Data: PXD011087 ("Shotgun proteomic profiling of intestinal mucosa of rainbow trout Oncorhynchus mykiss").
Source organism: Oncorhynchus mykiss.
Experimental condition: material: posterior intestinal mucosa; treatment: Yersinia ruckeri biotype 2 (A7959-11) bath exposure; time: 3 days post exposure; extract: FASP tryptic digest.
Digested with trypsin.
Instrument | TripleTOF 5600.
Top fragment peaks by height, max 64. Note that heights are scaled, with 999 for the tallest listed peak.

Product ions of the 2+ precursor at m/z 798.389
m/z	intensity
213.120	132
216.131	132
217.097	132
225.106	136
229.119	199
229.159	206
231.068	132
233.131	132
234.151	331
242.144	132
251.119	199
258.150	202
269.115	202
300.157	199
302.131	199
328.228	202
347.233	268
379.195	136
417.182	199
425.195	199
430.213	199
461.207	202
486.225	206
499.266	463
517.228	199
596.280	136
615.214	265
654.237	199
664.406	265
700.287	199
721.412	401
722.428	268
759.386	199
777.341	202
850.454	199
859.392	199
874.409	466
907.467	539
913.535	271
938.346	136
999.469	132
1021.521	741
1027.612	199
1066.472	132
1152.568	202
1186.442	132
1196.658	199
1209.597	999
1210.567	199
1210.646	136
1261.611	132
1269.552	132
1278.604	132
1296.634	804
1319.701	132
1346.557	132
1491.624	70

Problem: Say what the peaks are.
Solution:
| m/z | ion |
|---|---|
| 347.233 | y3+ |
| 664.406 | y6+ |
| 721.412 | y7+ |
| 850.454 | y8+ |
| 1021.521 | y10+ |
| 1152.568 | y11+ |
| 1209.597 | y12+ |
| 1296.634 | y13+ |
| 300.157 | b3+ |
| 216.131 | y2-H2O+ |
| 1278.604 | y13-H2O+ |

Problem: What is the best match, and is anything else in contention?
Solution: ADLSGMNGEGGLFLSK - very high